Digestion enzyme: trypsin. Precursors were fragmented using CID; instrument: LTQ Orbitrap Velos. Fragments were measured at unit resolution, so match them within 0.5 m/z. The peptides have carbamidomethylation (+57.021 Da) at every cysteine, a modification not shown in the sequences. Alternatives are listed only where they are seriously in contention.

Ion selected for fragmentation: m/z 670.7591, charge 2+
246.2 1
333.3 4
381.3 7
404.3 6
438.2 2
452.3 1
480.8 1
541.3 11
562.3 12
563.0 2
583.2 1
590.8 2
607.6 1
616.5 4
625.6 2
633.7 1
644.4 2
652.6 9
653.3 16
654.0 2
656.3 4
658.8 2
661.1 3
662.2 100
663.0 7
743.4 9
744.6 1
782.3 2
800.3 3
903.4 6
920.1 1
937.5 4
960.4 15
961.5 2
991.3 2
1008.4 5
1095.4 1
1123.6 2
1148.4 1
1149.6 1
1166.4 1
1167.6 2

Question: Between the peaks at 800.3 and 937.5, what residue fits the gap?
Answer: Observed 137.2, residue mass 137.1, matched to histidine (H).

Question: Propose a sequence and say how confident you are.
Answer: CGYGCSDHASAR, 99%

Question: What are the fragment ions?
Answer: 333.3 [y3]; 404.3 [y4]; 541.3 [y5]; 656.3 [y6]; 743.4 [y7]; 903.4 [y8]; 960.4 [y9]; 1123.6 [y10]; 562.3 [y10++]; 590.8 [y11++]; 381.3 [b3]; 800.3 [b7]; 937.5 [b8]; 1008.4 [b9]; 662.2 [prec-H2O++]; 744.6 [y7 13C]; 961.5 [y9 13C]

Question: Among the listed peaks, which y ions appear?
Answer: y3, y4, y5, y6, y7, y8, y9, y10 and y11.

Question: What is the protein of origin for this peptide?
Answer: Peptide hydrolase (HYQ45_002023, A0A8I3AYG8), residues 310 to 321; it is shared, with other genes numbering 2.

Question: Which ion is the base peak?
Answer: m/z 662.2 represents prec-H2O++, namely the whole peptide after loss of water.